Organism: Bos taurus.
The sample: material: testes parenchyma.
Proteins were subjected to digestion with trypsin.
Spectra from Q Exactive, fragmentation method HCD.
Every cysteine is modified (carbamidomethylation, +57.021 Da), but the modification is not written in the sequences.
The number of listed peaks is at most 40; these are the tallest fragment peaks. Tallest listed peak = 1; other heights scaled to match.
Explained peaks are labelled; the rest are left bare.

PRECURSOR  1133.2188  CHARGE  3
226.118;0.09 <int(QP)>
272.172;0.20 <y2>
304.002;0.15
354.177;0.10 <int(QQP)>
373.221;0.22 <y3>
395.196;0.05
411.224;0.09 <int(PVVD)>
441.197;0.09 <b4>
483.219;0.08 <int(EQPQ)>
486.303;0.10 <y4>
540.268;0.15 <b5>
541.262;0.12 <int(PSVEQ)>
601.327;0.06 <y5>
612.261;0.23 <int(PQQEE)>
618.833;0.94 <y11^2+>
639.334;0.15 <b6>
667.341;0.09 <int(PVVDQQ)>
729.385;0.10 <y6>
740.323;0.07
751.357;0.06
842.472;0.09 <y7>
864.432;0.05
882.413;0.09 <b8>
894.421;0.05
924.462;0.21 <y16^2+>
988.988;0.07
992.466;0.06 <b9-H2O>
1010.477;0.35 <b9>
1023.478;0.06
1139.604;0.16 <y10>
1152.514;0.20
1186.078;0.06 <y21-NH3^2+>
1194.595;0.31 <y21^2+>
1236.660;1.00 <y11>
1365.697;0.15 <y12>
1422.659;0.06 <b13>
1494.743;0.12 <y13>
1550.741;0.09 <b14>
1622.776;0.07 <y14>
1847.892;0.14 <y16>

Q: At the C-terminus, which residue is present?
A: R, that is, arginine.

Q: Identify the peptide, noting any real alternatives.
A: VDEPVVDQQPSVEQPQQEEPPAEIQDITPR (secure, 99%)

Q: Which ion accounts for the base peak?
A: m/z 1236.660 is identified as y11, representing the last 11 residues (PPAEIQDITPR), charge 1+.

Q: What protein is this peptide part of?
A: GAGE domain-containing protein (A0AAA9SJU1), residues 19 to 48.

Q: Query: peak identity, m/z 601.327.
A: Peak m/z 601.327 -> y5: the last 5 residues (DITPR), charge 1+.

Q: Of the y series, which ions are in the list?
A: y2, y3, y4, y5, y6, y7, y10, y11, y12, y13, y14, y16 and y21.